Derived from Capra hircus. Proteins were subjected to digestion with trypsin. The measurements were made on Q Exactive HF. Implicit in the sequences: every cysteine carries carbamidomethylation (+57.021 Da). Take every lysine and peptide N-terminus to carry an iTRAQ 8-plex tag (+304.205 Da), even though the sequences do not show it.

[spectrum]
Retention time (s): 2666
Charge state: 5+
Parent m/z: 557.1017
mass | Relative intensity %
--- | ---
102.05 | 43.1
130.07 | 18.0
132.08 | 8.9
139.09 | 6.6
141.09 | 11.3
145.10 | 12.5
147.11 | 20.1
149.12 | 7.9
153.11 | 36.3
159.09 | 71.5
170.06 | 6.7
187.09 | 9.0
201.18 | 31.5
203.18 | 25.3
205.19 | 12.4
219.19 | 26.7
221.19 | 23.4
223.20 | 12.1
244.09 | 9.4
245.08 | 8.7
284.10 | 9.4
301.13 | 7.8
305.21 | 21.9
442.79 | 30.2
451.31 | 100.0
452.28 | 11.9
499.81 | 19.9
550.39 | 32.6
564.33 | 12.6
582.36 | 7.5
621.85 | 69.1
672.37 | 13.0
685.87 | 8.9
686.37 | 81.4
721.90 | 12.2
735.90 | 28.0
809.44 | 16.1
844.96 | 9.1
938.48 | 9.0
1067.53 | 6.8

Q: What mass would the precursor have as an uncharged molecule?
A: 2780.472 Da, i.e. (m/z − 1.00728) × 5.

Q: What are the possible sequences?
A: FKNEDEVFAWNNEVK 99%

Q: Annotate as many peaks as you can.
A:
imm E 102.05
imm W 159.09
int. NE 244.09
int. ED 245.08
int. WN 301.13
cleaved tag 305.21
b2(2+) 442.79
y1 451.31
b1 452.28
b3(2+) 499.81
y2 550.39
b4(2+) 564.33
b5(2+) 621.85
b6(2+) 686.37
b7(2+) 735.90
b8(2+) 809.44
b9(2+) 844.96

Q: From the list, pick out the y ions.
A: y1 and y2.